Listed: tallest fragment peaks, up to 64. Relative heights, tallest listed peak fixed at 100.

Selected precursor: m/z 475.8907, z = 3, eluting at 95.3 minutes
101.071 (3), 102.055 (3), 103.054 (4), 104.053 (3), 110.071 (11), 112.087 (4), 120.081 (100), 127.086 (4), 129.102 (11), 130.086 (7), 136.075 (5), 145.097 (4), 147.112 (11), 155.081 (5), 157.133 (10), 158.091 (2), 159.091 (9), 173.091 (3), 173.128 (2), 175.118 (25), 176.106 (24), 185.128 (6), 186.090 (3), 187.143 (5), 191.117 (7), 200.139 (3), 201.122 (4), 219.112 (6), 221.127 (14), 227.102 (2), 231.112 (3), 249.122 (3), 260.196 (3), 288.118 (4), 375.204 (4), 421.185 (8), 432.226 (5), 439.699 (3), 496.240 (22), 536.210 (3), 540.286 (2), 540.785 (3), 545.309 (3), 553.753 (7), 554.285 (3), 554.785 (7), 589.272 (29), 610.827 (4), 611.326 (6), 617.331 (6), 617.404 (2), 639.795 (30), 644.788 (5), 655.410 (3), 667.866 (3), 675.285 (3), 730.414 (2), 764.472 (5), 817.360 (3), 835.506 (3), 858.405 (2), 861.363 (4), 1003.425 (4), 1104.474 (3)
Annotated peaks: 175.118 y1; 421.185 y3; 536.210 y4; 439.699 y6^2; 496.240 y7^2; 553.753 y8^2; 589.272 y9^2; 639.795 y10^2; 249.122 b2; 158.091 y1-NH3; 675.285 y5-NH3; 861.363 y6-NH3; 231.112 b2-H2O; 221.127 a2; 145.097 TA-CO internal; 155.081 TA-H2O internal; 173.091 TA internal; 288.118 TAD internal; 104.053 M immonium; 112.087 R-NH3 immonium; 120.081 F immonium; 159.091 W immonium
Proposed peptide: FTADLWRDMDR
Reliability: 99%
PTMs: none | Formula: C62H92N18O19S | Theoretical neutral mass: 1424.6507 Da | Backbone bonds with an ion: 8 of 10 | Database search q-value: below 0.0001 | Taxon: Sparus aurata | Neutral mass: 1424.650 Da | Order not fixed by the main ion series: W6-R7, M9-D10

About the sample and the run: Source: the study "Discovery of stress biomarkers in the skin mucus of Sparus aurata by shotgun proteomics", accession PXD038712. The material is from Sparus aurata. Proteins were proteolysed with trypsin. Source instrument: Q Exactive.